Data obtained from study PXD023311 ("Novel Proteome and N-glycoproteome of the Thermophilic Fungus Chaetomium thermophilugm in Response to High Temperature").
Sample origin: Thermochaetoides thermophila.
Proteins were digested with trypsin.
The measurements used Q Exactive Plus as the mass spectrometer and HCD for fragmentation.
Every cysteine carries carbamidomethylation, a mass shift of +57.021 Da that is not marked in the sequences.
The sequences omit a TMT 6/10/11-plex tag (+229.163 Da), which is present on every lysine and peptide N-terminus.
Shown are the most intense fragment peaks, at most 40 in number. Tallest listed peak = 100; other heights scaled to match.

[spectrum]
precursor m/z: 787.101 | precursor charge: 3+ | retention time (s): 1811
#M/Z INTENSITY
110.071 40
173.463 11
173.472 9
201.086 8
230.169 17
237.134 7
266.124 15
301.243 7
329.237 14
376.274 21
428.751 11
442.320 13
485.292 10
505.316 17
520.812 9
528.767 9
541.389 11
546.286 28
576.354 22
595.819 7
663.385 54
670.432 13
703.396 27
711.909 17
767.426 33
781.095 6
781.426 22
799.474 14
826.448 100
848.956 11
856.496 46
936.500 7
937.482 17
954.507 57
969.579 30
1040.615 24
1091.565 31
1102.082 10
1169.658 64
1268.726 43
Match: VLVEEGLAEVHQYSAEK (prob. 0.99)
Mods: only the fixed ones
Formula: C100[13C]8H173N23[15N]2O33
Monoisotopic mass: 2358.2837 Da
Bonds covered: 16 of 16
Protein's organism: Chaetomium thermophilum
Residues the ladder does not order: none
Peak identities:
y1: 376.274
y2: 505.316
y3: 576.354
y4: 663.385
y5: 826.448
y6: 954.507
y7: 1091.565
y7^2+: 546.286
y8^2+: 595.819
b1: 329.237
b2: 442.320
b3: 541.389
b4: 670.432
b5: 799.474
b6: 856.496
b7: 969.579
b8: 1040.615
b9: 1169.658
b10: 1268.726
b11^2+: 703.396
b12^2+: 767.426
b13^2+: 848.956
y6-18: 936.500
y6-17: 937.482
a1: 301.243
prec-18^3+: 781.095
prec-17^3+: 781.426
internal-AE: 201.086
internal-VH: 237.134
internal-HQ: 266.124
immonium H: 110.071
cleaved tag: 230.169